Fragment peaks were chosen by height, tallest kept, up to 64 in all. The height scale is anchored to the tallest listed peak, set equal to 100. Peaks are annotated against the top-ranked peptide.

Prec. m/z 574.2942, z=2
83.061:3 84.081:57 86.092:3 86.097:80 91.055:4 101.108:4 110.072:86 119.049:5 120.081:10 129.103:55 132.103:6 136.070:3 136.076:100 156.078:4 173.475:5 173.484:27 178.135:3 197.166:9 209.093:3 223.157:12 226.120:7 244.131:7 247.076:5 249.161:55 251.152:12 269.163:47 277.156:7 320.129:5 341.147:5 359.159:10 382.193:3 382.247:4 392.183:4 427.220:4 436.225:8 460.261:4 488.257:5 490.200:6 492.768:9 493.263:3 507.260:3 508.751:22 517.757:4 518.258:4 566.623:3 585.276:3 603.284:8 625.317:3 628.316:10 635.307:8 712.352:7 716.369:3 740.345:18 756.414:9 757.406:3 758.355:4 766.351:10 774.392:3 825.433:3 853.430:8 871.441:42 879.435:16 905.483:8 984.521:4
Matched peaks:
imm K-NH3	84.081
imm L/I	86.097
imm K	101.108
imm H	110.072
y1	132.103
imm Y	136.076
int(DK)	244.131
int(DM)	247.076
a2	249.161
y2-H2O	251.152
y2	269.163
b2	277.156
int(DKD)	359.159
int(MIH)	382.193
y3	382.247
b3	392.183
y7-H2O²⁺	427.220
y7²⁺	436.225
int(KDMI)	488.257
int(DKDM)	490.200
y8²⁺	492.768
b8²⁺	508.751
y5	628.316
b5	635.307
y6	756.414
b6	766.351
y7-H2O	853.430
y7	871.441
b7	879.435
y8	984.521
Best hit: YIDKDMIHI (prob. 99%)
Mods: none
Formula: C52H82N12O15S
Theoretical neutral mass: 1146.5743 Da
Mass error: -0.4 ppm
Share of listed intensity explained: 72%
Bond coverage: 8 of 8
Source protein: Eukaryotic translation initiation factor 3 subunit L (EIF3L, Q9Y262)
Residues the ladder does not order: none

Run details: The sample was taken from Homo sapiens. Conditions of this sample: run type: fraction series; strain: SK-N-MC expressing HLA-A*02:01; material: cells; health: Ewing sarcoma; treatment: interferon gamma; dose: 100 IU/mL; time: 24 h; extract: HLA class I peptides (bb7.2 immunoprecipitation); fraction: 2. The peptides under study were measured in the absence of a protease digestion step. Fragmentation was carried out by HCD, with Orbitrap Fusion as the instrument.